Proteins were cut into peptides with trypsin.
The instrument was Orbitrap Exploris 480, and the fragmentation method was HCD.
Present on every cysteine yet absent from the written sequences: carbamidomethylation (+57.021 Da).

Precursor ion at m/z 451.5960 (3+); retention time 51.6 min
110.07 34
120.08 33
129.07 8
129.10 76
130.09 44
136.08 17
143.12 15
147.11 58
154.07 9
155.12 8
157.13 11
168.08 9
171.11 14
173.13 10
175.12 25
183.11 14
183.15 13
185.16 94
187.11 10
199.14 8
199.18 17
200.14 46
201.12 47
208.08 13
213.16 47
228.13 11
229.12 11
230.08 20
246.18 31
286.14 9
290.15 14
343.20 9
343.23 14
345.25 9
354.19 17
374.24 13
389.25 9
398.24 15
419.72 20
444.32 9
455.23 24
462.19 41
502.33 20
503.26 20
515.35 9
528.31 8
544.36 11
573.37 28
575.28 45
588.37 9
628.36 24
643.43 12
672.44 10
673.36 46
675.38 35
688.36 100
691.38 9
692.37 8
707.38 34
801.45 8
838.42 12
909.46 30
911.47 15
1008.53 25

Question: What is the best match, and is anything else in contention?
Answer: PLRPENMAVVVK
Conf.: near certain
Close rivals: none

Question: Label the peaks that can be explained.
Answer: y1-H2O+ (129.10), y1-NH3+ (130.09), y1+ (147.11), y3++ (173.13), b3-H2O++ (175.12), a2+ (183.15), y2+ (246.18), y3+ (345.25), b6++ (354.19), b7++ (419.72), y4+ (444.32), b8++ (455.23), y5+ (515.35), y11++ (628.36), b6+ (707.38), b7+ (838.42), b8+ (909.46), b9+ (1008.53)

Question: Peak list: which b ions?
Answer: b6, b7, b8 and b9.